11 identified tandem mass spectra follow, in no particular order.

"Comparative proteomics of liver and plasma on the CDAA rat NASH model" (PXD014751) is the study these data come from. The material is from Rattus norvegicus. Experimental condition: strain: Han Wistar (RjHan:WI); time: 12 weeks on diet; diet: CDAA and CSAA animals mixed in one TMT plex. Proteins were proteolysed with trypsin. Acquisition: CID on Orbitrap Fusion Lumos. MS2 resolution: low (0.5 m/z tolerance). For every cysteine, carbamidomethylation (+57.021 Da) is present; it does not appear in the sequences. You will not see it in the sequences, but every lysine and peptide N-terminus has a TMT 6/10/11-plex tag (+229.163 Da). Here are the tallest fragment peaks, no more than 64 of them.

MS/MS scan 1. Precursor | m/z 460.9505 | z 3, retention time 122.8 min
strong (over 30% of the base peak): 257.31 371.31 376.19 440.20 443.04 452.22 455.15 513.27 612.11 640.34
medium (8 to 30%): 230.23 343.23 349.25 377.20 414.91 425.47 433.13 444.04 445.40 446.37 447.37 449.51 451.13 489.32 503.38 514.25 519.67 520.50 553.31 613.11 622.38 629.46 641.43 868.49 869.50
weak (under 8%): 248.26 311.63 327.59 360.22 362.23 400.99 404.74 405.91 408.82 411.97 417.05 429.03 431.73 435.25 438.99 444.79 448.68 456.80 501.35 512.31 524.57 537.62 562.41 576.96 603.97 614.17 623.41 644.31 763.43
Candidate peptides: {"IPLSPMHK": "99%"}
Matched intensity: 52%
Protein: Ectonucleotide pyrophosphatase/phosphodiesterase family member 1 (Enpp1, Q924C3)
Order taken from the database: none
Assignments:
376.19 y1
513.27 y2
257.31 y2++
644.31 y3
371.31 y4++
414.91 y5++
519.67 y7++
343.23 b1
440.20 b2
553.31 b3
640.34 b4
868.49 b6
503.38 b7++
622.38 b4-H2O
311.63 b4-H2O++
455.15 p-H2O+++
377.20 y1 M+1
514.25 y2 M+1
623.41 b4-H2O M+1
641.43 b4 M+1
869.50 b6 M+1

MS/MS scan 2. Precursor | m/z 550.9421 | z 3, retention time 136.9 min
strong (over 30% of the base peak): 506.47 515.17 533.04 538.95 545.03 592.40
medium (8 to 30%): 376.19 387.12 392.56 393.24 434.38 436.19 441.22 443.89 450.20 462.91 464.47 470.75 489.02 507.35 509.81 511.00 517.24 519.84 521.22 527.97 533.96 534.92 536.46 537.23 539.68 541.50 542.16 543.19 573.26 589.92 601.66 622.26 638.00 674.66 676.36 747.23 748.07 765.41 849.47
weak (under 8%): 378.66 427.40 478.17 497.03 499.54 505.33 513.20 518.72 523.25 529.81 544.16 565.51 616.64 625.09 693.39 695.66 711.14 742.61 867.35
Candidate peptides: {"M(ox)M(ox)FLSSATAFQR": "99%"}
Matched intensity: 30%
Protein: Microsomal glutathione S-transferase 1 (Mgst1, P08011)
Order taken from the database: M2-L4, F10-R12
Assignments:
450.20 y3
521.22 y4
622.26 y5
693.39 y6
867.35 y8
434.38 y8++
638.00 y11++
515.17 b7++
506.47 b7-H2O++
592.40 b9-H2O++
545.03 p-H2O+++

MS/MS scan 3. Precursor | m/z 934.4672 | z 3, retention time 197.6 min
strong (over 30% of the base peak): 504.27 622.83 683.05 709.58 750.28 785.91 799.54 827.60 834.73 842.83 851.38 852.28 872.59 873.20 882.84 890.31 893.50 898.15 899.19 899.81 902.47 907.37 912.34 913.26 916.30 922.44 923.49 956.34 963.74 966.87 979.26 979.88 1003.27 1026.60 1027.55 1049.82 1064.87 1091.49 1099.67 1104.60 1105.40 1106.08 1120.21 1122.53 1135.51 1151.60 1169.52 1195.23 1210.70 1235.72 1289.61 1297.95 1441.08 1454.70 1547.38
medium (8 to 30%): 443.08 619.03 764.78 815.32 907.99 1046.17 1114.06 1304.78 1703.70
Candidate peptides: {"QLQSWCQEAGEGVTFEFAQK": "90%"}
Matched intensity: 19%
Order taken from the database: Q1-W5, C6-E8, A9-G10, E11-V13, E16-F17, Q19-K20
Assignments:
504.27 y2
851.38 y5
1099.67 y7
872.59 b5
1289.61 b8
709.58 b10++
852.28 b13++
902.47 b14++
1114.06 b17++
764.78 b11-H2O++
443.08 a2

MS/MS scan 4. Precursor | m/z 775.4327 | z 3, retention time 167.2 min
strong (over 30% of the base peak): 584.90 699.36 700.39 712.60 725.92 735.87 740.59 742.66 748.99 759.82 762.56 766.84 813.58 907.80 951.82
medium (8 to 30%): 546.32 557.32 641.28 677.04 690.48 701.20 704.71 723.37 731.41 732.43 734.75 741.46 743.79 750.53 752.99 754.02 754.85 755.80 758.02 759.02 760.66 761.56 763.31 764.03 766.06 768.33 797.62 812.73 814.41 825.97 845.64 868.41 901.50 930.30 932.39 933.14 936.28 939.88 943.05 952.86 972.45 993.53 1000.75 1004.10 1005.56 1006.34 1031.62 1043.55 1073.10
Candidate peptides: {"TFAGNTPLHLAAGLGSPTLTR": "90%"}
Matched intensity: 18%
Protein: Nuclear factor NF-kappa-B p100 subunit (Nfkb2, A0A8I6G6F3)
Order taken from the database: T1-L8, G13-L14, S16-R21
Assignments:
731.41 y7
901.50 y9
972.45 y10
1043.55 y11
1031.62 b8
584.90 b9++
641.28 b10++
677.04 b11++
712.60 b12++
797.62 b14++
825.97 b15++

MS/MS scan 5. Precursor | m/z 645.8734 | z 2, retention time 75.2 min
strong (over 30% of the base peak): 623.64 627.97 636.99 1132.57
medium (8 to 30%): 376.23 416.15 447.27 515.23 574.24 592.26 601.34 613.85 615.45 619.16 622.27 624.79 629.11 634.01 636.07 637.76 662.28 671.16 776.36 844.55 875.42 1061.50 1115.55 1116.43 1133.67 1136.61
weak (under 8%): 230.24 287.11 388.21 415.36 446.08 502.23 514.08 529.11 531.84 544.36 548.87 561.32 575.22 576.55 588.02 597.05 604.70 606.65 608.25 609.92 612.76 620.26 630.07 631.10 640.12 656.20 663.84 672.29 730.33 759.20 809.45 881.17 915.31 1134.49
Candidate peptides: {"GEVNTNAK": "99%"}
Matched intensity: 27%
Protein: Galectin (Lgals8, A0A8I6AHL3)
Order taken from the database: none
Assignments:
376.23 y1
447.27 y2
561.32 y3
662.28 y4
776.36 y5
875.42 y6
287.11 b1
416.15 b2
515.23 b3
730.33 b5
915.31 b7
388.21 a2
636.99 p-H2O++

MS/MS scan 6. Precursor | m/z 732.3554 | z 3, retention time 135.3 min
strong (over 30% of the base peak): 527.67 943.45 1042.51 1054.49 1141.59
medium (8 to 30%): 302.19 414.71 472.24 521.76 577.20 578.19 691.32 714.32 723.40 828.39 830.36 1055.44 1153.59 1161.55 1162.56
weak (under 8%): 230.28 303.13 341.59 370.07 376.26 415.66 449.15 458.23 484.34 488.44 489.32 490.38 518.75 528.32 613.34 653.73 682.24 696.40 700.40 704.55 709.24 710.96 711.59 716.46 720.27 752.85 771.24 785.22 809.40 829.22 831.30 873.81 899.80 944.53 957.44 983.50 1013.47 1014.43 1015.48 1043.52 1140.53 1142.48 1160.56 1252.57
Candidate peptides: {"YYGCGLVVPEHLENCR": "99%"}
Matched intensity: 67%
Protein: Arsenite methyltransferase (As3mt, Q8VHT6)
Order taken from the database: Y1-G3, C4-G5, N14-R16
Assignments:
449.15 y3
578.19 y4
691.32 y5
828.39 y6
414.71 y6++
957.44 y7
1054.49 y8
527.67 y8++
1153.59 y9
577.20 y9++
1252.57 y10
613.34 b3
830.36 b5
943.45 b6
472.24 b6++
1042.51 b7
521.76 b7++
1141.59 b8
752.85 b11++
809.40 b12++
829.22 y6 M+1
831.30 b5 M+1
944.53 b6 M+1
1043.52 b7 M+1
1055.44 y8 M+1
1142.48 b8 M+1

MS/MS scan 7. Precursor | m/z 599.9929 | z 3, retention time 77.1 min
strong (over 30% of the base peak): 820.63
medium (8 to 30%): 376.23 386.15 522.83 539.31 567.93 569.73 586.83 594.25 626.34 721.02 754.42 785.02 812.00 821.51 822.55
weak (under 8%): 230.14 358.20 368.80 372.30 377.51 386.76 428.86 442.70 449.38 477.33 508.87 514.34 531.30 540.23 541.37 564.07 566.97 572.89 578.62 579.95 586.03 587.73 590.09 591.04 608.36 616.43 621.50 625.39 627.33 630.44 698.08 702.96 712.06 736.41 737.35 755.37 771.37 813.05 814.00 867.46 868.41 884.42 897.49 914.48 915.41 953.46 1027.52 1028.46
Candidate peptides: {"QRQEICQSYK": "99%"}
Matched intensity: 42%
Order taken from the database: R2-E4
Assignments:
376.23 y1
539.31 y2
626.34 y3
754.42 y4
914.48 y5
1027.52 y6
721.02 y9++
771.37 b4
386.15 b4++
884.42 b5
442.70 b5++
522.83 b6++
586.83 b7++
630.44 b8++
737.35 y4-NH3
569.73 y7-H2O++
625.39 b3-NH3
867.46 b5-NH3
594.25 p-H2O+++
540.23 y2 M+1
627.33 y3 M+1
755.37 y4 M+1
868.41 b5-NH3 M+1
915.41 y5 M+1
1028.46 y6 M+1

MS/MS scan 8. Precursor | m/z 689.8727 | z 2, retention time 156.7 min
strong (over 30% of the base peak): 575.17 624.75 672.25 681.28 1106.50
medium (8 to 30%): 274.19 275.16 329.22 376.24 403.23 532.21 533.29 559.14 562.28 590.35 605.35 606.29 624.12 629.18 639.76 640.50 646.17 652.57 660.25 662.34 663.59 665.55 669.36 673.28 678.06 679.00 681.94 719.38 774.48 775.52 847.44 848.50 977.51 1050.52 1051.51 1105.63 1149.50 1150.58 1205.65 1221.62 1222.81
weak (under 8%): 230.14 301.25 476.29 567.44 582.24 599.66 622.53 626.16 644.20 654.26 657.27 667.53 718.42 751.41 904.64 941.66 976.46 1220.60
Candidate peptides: {"VFELEEEVR": "99%"}
Matched intensity: 25%
Protein: WD repeat-containing protein 18 (Wdr18, Q499N3)
Order taken from the database: V8-R9
Assignments:
274.19 y2
403.23 y3
532.21 y4
774.48 y6
1050.52 y8
329.22 b1
476.29 b2
605.35 b3
718.42 b4
847.44 b5
976.46 b6
1105.63 b7
644.20 y5-NH3
301.25 a1
681.28 p-H2O++

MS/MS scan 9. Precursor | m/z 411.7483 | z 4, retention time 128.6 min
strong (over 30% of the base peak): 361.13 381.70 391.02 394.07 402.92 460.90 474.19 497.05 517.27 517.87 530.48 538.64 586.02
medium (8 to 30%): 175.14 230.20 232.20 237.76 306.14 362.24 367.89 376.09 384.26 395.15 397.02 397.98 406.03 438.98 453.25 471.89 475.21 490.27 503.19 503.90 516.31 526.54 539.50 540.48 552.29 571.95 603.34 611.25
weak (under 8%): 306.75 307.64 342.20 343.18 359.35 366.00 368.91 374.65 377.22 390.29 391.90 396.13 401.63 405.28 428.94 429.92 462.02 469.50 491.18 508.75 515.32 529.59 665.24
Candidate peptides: {"FKWIHIEGR": "99%"}
Matched intensity: 39%
Protein: Ketohexokinase (Khk, Q02974)
Order taken from the database: F1-K2
Assignments:
175.14 y1
232.20 y2
361.13 y3
474.19 y4
237.76 y4++
611.25 y5
306.14 y5++
367.89 b2++
460.90 b3++
517.27 b4++
586.02 b5++
391.02 b5+++
343.18 y3-H2O
362.24 y3 M+1
475.21 y4 M+1

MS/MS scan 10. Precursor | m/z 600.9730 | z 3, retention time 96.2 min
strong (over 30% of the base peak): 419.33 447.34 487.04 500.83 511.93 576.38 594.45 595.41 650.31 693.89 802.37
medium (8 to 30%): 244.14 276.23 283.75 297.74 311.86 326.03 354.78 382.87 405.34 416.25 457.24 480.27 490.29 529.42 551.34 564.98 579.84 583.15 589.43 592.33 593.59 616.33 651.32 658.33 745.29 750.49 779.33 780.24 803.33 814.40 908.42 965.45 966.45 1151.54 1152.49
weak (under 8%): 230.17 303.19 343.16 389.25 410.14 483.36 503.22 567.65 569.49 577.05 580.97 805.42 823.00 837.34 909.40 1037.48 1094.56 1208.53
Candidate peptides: {"LHAVNEEECTTLR": "99%"}
Matched intensity: 32%
Order taken from the database: V4-N5, T11-L12
Assignments:
389.25 y3
490.29 y4
650.31 y5
779.33 y6
908.42 y7
1037.48 y8
487.04 y12+++
343.16 b1
480.27 b2
551.34 b3
276.23 b3++
382.87 b5++
447.34 b6++
511.93 b7++
814.40 b12++
576.38 y9++ or b8++
1151.54 b8 or y9
651.32 y5 M+1
780.24 y6 M+1
909.40 y7 M+1

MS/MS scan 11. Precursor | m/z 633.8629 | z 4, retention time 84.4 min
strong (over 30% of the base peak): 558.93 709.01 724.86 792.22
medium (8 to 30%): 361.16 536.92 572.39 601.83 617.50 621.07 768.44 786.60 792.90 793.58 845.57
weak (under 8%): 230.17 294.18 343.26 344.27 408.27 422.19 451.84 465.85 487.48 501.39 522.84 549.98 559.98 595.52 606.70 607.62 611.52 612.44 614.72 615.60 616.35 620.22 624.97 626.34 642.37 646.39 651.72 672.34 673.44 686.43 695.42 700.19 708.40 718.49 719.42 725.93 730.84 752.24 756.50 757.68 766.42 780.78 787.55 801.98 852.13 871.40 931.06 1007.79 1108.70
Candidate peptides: {"KQQSAAASADSKPVDVSR": "99%"}
Matched intensity: 60%
Protein: Aminoacyl tRNA synthetase complex-interacting multifunctional protein 1 (Aimp1, Q4G079)
Order taken from the database: K1-Q3, S8-D10, S11-K12, P13-D15, V16-R18
Assignments:
361.16 y3
672.34 y6
558.93 y8++
695.42 y11++
766.42 y13++
801.98 y14++
845.57 y15++
536.92 b6++
572.39 b7++
709.01 b10++
931.06 b12++
621.07 b12+++
724.86 b15+++
343.26 y3-H2O
792.90 y14-H2O++
673.44 y6 M+1